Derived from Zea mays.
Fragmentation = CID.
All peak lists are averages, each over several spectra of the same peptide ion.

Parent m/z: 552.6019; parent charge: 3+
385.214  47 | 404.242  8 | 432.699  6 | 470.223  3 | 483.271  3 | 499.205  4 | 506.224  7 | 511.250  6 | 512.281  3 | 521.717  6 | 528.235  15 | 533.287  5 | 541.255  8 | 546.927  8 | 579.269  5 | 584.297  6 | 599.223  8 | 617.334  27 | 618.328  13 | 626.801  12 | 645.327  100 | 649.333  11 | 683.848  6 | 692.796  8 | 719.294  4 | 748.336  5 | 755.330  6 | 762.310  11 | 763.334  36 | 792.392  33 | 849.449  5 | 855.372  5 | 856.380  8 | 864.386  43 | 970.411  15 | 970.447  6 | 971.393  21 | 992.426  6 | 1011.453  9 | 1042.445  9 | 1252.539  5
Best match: DRLPYFTDDEKEK, 0.99
Molecular formula: C73H110N18O26 | Theoretical neutral mass: 1654.7839 Da | Share of listed intensity explained: 64% | Bonds covered: 7 of 12 | Residues whose order the peaks leave open: D1-L3, P4-Y5, K11-E12
Identified fragments:
b3	385.214
y3	404.242
y7++	432.699
y8++	506.224
y4	533.287
p-NH3+++	546.927
a5	617.334
a5 isotope	618.328
b5	645.327
b12++	755.330
y6	763.334
b6	792.392
y7	864.386
y8	1011.453
b10	1252.539